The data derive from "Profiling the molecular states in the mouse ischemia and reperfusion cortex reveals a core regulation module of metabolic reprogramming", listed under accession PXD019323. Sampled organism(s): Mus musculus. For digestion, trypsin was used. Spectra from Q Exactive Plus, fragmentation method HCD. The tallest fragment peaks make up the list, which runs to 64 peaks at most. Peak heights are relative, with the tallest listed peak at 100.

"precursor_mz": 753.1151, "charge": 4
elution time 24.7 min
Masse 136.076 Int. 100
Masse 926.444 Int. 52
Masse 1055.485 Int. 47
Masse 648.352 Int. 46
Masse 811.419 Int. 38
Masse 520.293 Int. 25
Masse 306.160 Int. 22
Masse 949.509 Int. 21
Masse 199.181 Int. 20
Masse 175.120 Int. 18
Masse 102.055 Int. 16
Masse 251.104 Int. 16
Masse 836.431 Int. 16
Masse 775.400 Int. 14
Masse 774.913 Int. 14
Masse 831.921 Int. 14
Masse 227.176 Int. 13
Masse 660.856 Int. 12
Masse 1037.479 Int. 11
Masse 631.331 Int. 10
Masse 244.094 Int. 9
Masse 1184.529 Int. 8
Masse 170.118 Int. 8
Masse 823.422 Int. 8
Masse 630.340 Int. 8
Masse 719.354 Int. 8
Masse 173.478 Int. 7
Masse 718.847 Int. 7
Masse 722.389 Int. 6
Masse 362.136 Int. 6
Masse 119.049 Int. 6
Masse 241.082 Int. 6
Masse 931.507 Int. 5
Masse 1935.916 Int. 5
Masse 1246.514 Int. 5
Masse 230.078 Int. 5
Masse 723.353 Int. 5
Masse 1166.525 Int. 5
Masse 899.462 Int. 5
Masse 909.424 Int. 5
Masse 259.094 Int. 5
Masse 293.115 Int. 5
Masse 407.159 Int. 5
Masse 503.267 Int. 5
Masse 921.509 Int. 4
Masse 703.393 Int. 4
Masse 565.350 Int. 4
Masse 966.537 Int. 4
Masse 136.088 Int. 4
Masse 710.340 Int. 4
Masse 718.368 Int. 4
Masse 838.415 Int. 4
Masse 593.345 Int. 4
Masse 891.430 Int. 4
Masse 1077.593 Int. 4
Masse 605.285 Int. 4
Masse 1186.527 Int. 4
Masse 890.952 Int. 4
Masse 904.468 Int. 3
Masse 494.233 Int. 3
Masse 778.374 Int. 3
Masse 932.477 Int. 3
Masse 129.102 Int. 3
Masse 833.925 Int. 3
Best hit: LLTQHENIKNEIDNYEEDYQK[+86.0368]MR (confidence 0.90)
Chemical formula: C129H201N35O46S
Mass error: +4.2 ppm
Matched intensity: 80%
From protein: Spectrin beta chain, non-erythrocytic 1 (Sptbn1, Q62261)
Protein's organism: Mus musculus
Residues whose order the peaks leave open: T3-H5, N10-E11, I12-D13
Explained peaks:
immonium Y 136.076
y6 926.444
y7 1055.485
y4 648.352
y5 811.419
y3 520.293
y2 306.160
b8 949.509
a2 199.181
y1 175.120
immonium E 102.055
b7 836.431
b13(2+) 774.913
b14(2+) 831.921
b2 227.176
b11(2+) 660.856
y7-18 1037.479
y4-17 631.331
internal EN 244.094
y8 1184.529
b14-17(2+) 823.422
y4-18 630.340
b6 722.389
internal EE-18 241.082
b8-18 931.507
internal DN 230.078
y8-18 1166.525
y6-17 909.424
internal EE 259.094
internal YE 293.115
internal NYE 407.159
y3-17 503.267
a5 565.350
b5 593.345
b9 1077.593
b15-18(2+) 904.468
b8-17 932.477